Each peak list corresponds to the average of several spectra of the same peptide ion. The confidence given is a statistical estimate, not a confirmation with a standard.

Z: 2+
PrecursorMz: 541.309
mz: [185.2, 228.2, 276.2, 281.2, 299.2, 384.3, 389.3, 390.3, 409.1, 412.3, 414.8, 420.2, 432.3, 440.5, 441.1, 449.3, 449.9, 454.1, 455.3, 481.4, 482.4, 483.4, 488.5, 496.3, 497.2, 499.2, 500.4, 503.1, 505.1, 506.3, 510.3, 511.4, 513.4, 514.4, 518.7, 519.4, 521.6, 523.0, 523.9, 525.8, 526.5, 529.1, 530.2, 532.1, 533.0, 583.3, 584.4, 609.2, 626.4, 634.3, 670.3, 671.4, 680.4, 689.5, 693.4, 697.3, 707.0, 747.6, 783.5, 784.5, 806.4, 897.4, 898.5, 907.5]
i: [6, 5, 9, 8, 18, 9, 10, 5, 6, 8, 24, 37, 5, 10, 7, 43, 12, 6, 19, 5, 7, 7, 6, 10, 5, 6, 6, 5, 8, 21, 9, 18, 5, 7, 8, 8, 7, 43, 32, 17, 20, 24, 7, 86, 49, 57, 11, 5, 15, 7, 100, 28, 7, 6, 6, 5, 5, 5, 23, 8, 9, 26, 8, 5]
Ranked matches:
1. ALNLSGHLTR (0.99)
Modified residues: none
Formula: C46H80N16O14
Calculated mass: 1080.6040 Da
Matched intensity: 51%
Backbone bonds with an ion: 8 of 9
From protein: F-actin-capping protein subunit beta (acp2, Q9HGP5)
Organism: Schizosaccharomyces pombe
Matched peaks: [(276.2, "y2"), (389.3, "y3"), (526.5, "y4"), (583.3, "y5"), (670.3, "y6"), (783.5, "y7"), (897.4, "y8"), (449.3, "y8^2+"), (185.2, "b2"), (299.2, "b3"), (412.3, "b4"), (499.2, "b5"), (693.4, "b7"), (806.4, "b8"), (907.5, "b9"), (281.2, "b3-H2O"), (481.4, "b5-H2O"), (482.4, "b5-NH3"), (384.3, "a4"), (532.1, "prec-H2O^2+"), (584.4, "y5 isotope"), (671.4, "y6 isotope"), (784.5, "y7 isotope"), (898.5, "y8 isotope")]

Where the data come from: The sample was prepared from Schizosaccharomyces pombe. The experiment used CID for fragmentation. MS2 resolution: low (0.5 m/z tolerance).